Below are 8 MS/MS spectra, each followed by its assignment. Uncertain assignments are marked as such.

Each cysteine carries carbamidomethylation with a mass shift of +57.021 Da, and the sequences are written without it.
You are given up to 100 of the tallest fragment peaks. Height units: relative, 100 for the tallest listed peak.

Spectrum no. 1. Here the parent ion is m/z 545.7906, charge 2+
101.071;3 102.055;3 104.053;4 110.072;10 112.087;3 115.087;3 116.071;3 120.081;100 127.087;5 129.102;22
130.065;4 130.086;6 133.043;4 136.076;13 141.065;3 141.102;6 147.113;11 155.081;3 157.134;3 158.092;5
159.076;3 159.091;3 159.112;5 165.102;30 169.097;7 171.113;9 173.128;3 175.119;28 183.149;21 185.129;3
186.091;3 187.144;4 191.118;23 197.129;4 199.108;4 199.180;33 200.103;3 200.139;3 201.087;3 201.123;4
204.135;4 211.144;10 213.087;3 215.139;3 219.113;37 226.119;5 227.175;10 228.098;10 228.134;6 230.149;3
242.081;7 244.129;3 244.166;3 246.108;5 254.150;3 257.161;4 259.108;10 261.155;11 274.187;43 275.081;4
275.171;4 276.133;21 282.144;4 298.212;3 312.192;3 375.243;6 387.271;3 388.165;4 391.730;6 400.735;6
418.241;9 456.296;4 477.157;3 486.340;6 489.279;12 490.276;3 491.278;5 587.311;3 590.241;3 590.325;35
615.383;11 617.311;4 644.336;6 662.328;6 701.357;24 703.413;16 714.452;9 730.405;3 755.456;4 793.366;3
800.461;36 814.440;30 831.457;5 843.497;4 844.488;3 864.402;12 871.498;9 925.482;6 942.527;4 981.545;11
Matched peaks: 175.12 [y1 +R] | 274.19 [y2 +V] | 587.31 [y5 +PTD] | 644.34 [y6 +G] | 814.44 [y8 +LG] | 276.13 [b2 +FQ] | 701.36 [b7] | 158.09 [y1-NH3] | 257.16 [y2-NH3] | 925.48 [y9-NH3] | 259.11 [b2-NH3] | 228.13 [int(LGG)] | 101.07 [imm(Q)] | 112.09 [imm(R-NH3)] | 120.08 [imm(F)]
Sequence: FQLGGPTDVR picked at isotope +1 (99%)
Bonds covered: 6 of 9
From protein: Mitochondrial outer membrane beta-barrel protein Tob55 (tob55, V5IKW7)

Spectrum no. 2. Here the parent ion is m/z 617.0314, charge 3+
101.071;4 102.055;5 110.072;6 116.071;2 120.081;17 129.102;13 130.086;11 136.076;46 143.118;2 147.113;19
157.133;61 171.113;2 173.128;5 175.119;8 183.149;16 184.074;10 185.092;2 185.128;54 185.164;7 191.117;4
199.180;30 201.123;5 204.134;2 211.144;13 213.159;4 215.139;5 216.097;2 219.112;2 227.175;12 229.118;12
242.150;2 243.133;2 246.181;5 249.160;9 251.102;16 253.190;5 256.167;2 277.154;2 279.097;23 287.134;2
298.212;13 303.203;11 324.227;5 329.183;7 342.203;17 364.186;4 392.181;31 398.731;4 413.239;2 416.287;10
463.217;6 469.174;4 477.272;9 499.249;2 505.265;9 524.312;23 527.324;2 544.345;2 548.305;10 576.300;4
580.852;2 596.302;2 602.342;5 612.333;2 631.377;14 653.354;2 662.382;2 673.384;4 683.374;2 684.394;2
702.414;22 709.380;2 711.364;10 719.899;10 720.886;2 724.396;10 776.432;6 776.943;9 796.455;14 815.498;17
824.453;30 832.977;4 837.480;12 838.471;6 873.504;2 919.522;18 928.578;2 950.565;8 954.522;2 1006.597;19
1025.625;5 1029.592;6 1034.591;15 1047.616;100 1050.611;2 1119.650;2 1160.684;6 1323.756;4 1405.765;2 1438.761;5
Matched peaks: no assignments
Sequence: unidentified

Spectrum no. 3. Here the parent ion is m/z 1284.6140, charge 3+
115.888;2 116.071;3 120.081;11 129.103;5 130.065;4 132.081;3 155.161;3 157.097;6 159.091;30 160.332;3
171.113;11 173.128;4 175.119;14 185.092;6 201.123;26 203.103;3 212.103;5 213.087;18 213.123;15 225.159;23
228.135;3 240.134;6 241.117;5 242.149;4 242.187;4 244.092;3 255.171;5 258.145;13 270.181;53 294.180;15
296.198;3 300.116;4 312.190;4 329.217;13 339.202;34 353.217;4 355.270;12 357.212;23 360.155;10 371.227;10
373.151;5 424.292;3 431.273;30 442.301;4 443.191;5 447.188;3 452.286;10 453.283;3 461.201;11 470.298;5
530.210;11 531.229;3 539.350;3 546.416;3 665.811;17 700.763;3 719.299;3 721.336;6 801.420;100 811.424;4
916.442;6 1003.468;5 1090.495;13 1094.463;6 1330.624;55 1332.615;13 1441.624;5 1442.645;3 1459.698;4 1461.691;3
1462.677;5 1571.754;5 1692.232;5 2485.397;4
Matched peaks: 175.12 [y1 +R] | 431.27 [y3 +QK] | 801.42 [y7] | 916.44 [y8 +D] | 1003.47 [y9 +S] | 1330.62 [y12 +PE(+14.02)S] | 665.81 [y12++] | 1571.75 [y14 +LQ] | 1461.69 [y25++] | 171.11 [b2 +LG] | 270.18 [b3 +V] | 470.30 [b5 +LS] | 721.34 [y13-NH3++] | 452.29 [b5-H2O] | 811.42 [b8-H2O] | 242.19 [a3] | 442.30 [a5] | 129.10 [int(GV-CO)] | 157.10 [int(GV)] | 173.13 [int(LS-CO)] | 185.09 [int(SP)] | 201.12 [int(LS)] | 212.10 [int(PN)] | 213.09 [int(PD)] | 213.12 [int(PE(+14.02)-CO)] | 241.12 [int(PE(+14.02))] | 242.15 [int(LQ)] | 244.09 [int(NE)] | 300.12 [int(SPD)] | 339.20 [int(LQP)] | 357.21 [int(GVLS)] | 360.16 [int(PDF)] | 373.15 [int(DWA)] | 447.19 [int(SPDF)] | 461.20 [int(PDFT)] | 530.21 [int(PE(+14.02)SSD)] | 719.30 [int(PNYTNE)] | 120.08 [imm(F)] | 159.09 [imm(W)]
Sequence: LGVLSPDFTPNYTNEFLDWALQPE(+14.02)SSDPTGDQKR (35%)

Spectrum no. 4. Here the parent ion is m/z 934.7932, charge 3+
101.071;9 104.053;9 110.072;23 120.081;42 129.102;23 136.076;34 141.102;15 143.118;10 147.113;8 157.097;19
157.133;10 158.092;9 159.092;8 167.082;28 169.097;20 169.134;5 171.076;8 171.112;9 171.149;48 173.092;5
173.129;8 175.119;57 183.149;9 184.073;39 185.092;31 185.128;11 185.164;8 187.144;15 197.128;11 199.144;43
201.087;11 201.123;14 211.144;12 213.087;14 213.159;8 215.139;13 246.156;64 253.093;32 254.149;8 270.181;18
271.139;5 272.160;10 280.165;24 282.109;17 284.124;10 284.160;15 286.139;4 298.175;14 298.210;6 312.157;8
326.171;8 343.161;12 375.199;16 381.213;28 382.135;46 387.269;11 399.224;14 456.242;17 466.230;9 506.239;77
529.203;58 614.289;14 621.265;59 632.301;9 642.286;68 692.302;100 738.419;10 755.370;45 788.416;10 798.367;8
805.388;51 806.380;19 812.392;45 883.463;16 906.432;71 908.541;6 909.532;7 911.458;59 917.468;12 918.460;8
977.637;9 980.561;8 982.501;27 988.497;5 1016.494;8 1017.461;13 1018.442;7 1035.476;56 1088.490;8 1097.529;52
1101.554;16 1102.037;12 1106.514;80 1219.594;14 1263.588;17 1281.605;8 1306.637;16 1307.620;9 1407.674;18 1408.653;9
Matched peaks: 175.12 [y1 +R] | 246.16 [y2 +A] | 375.20 [y3 +E] | 506.24 [y4 +M] | 621.27 [y5 +D] | 692.30 [y6 +A] | 805.39 [y7 +L] | 906.43 [y8 +T] | 1035.48 [y9 +E] | 1106.51 [y10 +A] | 1219.59 [y11 +L] | 1306.64 [y12 +S] | 1407.67 [y13 +T] | 253.09 [b2 +DH] | 382.14 [b3 +E] | 529.20 [b4 +F] | 642.29 [b5 +I] | 755.37 [b6 +L] | 812.39 [b7 +G] | 911.46 [b8 +V] | 982.50 [b9 +A] | 1097.53 [b10 +D] | 1281.61 [b12 +PS] | 158.09 [y1-NH3] | 1017.46 [y9-H2O] | 1018.44 [y9-NH3] | 1263.59 [b12-H2O] | 632.30 [b12-H2O++] | 614.29 [a5] | 883.46 [a8] | 129.10 [int(GV-CO)] | 143.12 [int(LG-CO)] | 157.10 [int(GV)] | 157.13 [int(LA-CO)] | 167.08 [int(PS-H2O)] | 171.11 [int(LG)] | 173.09 [int(AE-CO)] | 173.13 [int(SI-CO)] | 185.09 [int(PS)] | 185.13 [int(LA)] | 187.14 [int(IT-CO)] | 197.13 [int(IT-H2O)] | 201.09 [int(AE)] | 201.12 [int(SI)] | 213.09 [int(DP)] | 215.14 [int(IT)] | 254.15 [int(SLA-H2O)] | 270.18 [int(LGV)] | 272.16 [int(SLA)] | 280.17 [int(PSI-H2O)] | 284.12 [int(ADP)] | 286.14 [int(VAD)] | 298.18 [int(PSI)] | 343.16 [int(GVAD)] | 399.22 [int(PSIT)] | 104.05 [imm(M)] | 110.07 [imm(H)] | 120.08 [imm(F)]
Sequence: DHEFILGVADPSITSLAETLADMEAR picked at isotope +1 (99%)
Bonds covered: 23 of 25
From protein: methylisocitrate lyase (NCU02481, Q7SG83)

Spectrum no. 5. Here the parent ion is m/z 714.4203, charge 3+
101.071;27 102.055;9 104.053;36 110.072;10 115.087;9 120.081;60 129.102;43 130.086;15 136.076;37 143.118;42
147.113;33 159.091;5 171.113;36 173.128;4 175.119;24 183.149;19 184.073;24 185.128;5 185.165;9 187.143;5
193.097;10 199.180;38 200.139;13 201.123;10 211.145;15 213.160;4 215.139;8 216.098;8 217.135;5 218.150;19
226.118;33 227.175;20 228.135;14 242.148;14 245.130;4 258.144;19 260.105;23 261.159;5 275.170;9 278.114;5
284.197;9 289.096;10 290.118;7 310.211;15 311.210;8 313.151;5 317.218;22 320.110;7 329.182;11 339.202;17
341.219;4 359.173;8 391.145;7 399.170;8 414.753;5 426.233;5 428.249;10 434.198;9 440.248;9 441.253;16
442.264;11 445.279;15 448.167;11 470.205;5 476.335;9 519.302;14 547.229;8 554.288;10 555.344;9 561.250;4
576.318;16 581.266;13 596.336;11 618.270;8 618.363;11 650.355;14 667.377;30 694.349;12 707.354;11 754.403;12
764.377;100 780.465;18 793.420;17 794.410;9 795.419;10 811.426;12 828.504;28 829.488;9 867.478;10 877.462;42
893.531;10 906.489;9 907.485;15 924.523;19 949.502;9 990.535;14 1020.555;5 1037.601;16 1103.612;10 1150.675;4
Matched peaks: 147.11 [y1 +K] | 218.15 [y2 +A] | 317.22 [y3 +V] | 445.28 [y4 +Q] | 576.32 [y5 +M] | 707.35 [y6 +M] | 764.38 [y7 +G] | 877.46 [y8 +L] | 990.54 [y9 +I] | 1103.61 [y10 +I] | 829.49 [y15++] | 893.53 [y16++ +Q] | 171.11 [b2 +GL] | 258.14 [b3 +S] | 596.34 [b6 +PQI] | 811.43 [b8 +TN] | 924.52 [b9 +L] | 1037.60 [b10 +I] | 1150.68 [b11 +I] | 129.10 [y1-H2O] | 130.09 [y1-NH3] | 200.14 [y2-H2O] | 201.12 [y2-NH3] | 428.25 [y4-NH3] | 793.42 [b8-H2O] | 794.41 [b8-NH3] | 906.49 [b9-H2O] | 907.49 [b9-NH3] | 1020.56 [b10-NH3] | 143.12 [a2] | 284.20 [int(ILG)] | 313.15 [int(SPQ)] | 320.11 [int(GMM)] | 329.18 [int(ITN)] | 339.20 [int(PQI)] | 341.22 [int(NLI)] | 359.17 [int(MQV)] | 391.15 [int(MMQ)] | 426.23 [int(LSPQ)] | 440.25 [int(PQIT)] | 442.26 [int(ITNL)] | 448.17 [int(GMMQ)] | 667.38 [int(PQITNL)] | 101.07 [imm(Q)] | 104.05 [imm(M)] | 795.42 [b8-NH3 M+1]
Sequence: GLSPQITNLIIILGMMQVAK picked at isotope +1 (99%)
Bonds covered: 17 of 19
From protein: Inorganic phosphate transporter (NCU08743, Q7SCF2)

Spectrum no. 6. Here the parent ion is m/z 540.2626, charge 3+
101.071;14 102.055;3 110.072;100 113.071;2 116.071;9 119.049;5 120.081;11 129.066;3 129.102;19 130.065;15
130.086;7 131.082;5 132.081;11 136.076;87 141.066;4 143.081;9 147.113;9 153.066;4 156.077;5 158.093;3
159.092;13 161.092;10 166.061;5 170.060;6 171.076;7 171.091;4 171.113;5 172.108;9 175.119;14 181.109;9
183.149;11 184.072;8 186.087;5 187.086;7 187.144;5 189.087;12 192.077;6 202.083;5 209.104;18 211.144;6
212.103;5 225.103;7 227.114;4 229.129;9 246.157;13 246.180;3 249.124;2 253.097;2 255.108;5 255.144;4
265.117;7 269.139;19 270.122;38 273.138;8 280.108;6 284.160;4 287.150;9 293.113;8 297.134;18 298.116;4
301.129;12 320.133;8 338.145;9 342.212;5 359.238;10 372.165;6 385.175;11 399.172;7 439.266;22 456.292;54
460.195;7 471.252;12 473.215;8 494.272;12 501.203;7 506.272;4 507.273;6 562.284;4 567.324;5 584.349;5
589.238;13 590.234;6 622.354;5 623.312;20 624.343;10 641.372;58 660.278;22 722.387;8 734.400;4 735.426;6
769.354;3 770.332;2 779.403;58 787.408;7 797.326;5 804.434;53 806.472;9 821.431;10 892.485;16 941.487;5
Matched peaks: 246.16 [y2 +GR(+14.02)] | 359.24 [y3 +L] | 456.29 [y4 +P] | 584.35 [y5 +Q] | 641.37 [y6 +G] | 804.43 [y7 +Y] | 941.49 [y8 +H] | 471.25 [y8++] | 172.11 [y1-NH3] | 229.13 [y2-NH3] | 342.21 [y3-NH3] | 439.27 [y4-NH3] | 567.32 [y5-NH3] | 624.34 [y6-NH3] | 787.41 [y7-NH3] | 562.28 [y10-H2O++] | 297.13 [b2-H2O] | 298.12 [b2-NH3] | 460.20 [b3-H2O] | 589.24 [b4-H2O] | 590.23 [b4-NH3] | 660.28 [b5-H2O] | 797.33 [b6-H2O] | 399.17 [b6-H2O++] | 101.07 [a1] | 287.15 [a2] | 158.09 [int(GQ-CO)] | 171.11 [int(LG)] | 181.11 [int(AH-CO)] | 183.15 [int(PL-CO)] | 186.09 [int(GQ)] | 209.10 [int(AH)] | 211.14 [int(PL)] | 265.12 [int(YE-CO)] | 293.11 [int(YE)] | 301.13 [int(HY)] | 320.13 [int(EAH-H2O)] | 338.15 [int(EAH)] | 372.17 [int(AHY)] | 102.06 [imm(E)] | 110.07 [imm(H)] | 136.08 [imm(Y)] | 159.09 [imm(W)]
Sequence: QWYEAHYGQPLGR(+14.02) (55%)

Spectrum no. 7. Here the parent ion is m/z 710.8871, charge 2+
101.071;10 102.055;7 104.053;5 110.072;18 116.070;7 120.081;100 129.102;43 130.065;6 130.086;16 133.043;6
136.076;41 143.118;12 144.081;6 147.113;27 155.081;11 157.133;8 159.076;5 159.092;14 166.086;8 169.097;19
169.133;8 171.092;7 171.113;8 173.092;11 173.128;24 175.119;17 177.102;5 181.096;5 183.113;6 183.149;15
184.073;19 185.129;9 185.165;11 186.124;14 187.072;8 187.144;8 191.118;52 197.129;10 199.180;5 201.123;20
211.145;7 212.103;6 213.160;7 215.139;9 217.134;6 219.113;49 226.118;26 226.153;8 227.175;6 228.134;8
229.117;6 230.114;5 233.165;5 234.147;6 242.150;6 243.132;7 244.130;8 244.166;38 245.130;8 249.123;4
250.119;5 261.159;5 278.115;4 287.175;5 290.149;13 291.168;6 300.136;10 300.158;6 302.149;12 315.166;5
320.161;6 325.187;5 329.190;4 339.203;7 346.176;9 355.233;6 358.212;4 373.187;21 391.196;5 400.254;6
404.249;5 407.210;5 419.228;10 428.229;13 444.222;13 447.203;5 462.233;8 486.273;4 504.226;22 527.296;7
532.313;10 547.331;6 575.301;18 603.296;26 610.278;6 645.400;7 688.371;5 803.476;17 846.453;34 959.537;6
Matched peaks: 147.11 [y1 +K] | 244.17 [y2 +P] | 400.25 [y4 +GV] | 547.33 [y5 +F] | 846.45 [y8 +PAM] | 959.54 [y9 +L] | 219.11 [b2 +AF] | 290.15 [b3 +A] | 391.20 [b4 +T] | 462.23 [b5 +A] | 129.10 [y1-H2O] | 130.09 [y1-NH3] | 226.15 [y2-H2O] | 373.19 [b4-H2O] | 444.22 [b5-H2O] | 191.12 [a2] | 226.12 [int(ATA-H2O)] | 244.13 [int(ATA)] | 300.14 [int(PAM)] | 302.15 [int(FAT-H2O)] | 320.16 [int(FAT)] | 447.20 [int(PAMF)] | 504.23 [int(PAMFG)] | 603.30 [int(PAMFGV)] | 104.05 [imm(M)] | 120.08 [imm(F)]
Sequence: AFATALPAMFGVPK (99%)
Bonds covered: 9 of 13
From protein: Uncharacterized protein (NCU07112, Q7S663)

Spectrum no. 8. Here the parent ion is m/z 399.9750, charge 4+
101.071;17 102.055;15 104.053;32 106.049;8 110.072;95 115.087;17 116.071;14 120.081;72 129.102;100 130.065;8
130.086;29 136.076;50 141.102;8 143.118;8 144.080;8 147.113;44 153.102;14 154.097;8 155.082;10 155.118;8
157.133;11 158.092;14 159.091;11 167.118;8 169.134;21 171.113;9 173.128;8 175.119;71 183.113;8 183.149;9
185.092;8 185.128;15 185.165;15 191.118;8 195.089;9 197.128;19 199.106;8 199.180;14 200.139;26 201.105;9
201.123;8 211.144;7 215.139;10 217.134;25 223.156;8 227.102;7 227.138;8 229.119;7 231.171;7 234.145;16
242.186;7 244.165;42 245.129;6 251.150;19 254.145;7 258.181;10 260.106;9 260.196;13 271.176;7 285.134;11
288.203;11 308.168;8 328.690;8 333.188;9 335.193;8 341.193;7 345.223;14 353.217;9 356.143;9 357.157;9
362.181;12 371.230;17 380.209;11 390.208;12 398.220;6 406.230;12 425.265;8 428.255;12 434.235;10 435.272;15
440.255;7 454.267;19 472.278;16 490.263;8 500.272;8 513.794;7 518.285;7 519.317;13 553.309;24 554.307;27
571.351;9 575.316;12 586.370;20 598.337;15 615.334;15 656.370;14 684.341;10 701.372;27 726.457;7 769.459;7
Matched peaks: 147.11 [y1 +K] | 234.15 [y2 +S] | 335.19 [y3 +T] | 406.23 [y4 +A] | 519.32 [y5 +L] | 656.37 [y6 +H] | 328.69 [y6++] | 769.46 [y7 +L] | 490.26 [y13+++] | 371.23 [b3 +KVE(+14.02)] | 472.28 [b4 +T] | 129.10 [y1-H2O] | 130.09 [y1-NH3] | 440.26 [y8-H2O++] | 554.31 [y10-H2O++] | 211.14 [b2-NH3] | 353.22 [b3-H2O] | 454.27 [b4-H2O] | 357.16 [int(PMQ)] | 435.27 [int(LHLA)] | 101.07 [imm(Q)] | 104.05 [imm(M)] | 110.07 [imm(H)]
Sequence: KVE(+14.02)TPMQLHLATSK (60%); else K(+14.02)VETPMQLHLATSK (25%)
From protein: Fatty acid synthase subunit beta (cel-2, V5IMJ4)

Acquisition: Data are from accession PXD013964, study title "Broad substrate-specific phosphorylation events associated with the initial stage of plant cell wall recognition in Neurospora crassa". Derived from Neurospora crassa. Recorded for this sample: strain: FGSC 2489; genotype: wild type; medium: Vogel's salts, pre-grown on 2% sucrose; treatment: glucomannodextrins; dose: 2 mM; time: 2 minute. Proteins were cut into peptides with trypsin. For these measurements the instrument was Q Exactive.